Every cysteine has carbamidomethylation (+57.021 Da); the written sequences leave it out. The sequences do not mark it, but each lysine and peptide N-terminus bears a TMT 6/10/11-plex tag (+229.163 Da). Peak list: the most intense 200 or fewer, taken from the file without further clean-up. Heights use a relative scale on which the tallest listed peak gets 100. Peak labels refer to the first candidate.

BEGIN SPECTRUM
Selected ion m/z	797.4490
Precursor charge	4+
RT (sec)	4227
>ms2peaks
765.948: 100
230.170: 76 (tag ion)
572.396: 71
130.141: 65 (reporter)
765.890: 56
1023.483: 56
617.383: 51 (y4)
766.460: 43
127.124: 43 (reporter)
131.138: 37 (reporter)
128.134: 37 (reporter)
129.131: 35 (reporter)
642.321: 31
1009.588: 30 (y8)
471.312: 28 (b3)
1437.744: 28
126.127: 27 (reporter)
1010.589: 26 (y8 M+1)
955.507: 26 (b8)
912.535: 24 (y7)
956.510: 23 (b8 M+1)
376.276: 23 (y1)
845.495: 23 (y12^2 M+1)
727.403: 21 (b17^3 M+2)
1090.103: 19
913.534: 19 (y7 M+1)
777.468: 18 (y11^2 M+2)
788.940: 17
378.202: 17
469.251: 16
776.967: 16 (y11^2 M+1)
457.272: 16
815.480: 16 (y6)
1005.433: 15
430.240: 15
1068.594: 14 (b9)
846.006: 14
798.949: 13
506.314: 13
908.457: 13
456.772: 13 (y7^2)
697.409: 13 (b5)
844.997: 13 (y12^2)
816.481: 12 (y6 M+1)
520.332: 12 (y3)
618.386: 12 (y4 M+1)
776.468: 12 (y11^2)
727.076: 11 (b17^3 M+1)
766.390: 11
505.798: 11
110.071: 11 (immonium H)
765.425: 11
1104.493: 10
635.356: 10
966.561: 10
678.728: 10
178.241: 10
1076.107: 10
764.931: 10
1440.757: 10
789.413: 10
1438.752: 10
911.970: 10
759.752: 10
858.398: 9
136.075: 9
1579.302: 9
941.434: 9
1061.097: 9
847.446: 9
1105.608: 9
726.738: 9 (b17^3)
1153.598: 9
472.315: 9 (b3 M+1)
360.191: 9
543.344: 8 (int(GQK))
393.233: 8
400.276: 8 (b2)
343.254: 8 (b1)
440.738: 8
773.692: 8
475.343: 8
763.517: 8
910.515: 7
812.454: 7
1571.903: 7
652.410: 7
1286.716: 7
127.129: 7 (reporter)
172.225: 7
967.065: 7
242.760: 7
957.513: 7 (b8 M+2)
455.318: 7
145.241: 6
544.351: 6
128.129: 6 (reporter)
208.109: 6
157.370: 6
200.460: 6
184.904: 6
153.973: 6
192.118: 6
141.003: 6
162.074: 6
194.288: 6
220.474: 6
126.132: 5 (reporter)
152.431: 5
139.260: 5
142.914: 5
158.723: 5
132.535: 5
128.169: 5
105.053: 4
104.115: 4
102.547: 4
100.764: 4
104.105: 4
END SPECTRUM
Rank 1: LGAPENSGISTLEHGQKPPPTPSGK
Confidence: very high
PTMs: only the fixed ones; Elemental formula: C132[13C]12H235N34[15N]3O43; Explained intensity: 46%; Measured neutral mass: 3185.767 Da

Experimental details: Derived from Felis catus. Sample conditions: material: kidney cortex. Digestion of the proteins employed trypsin. The mass spectrometer used for acquisition was Orbitrap Fusion Lumos.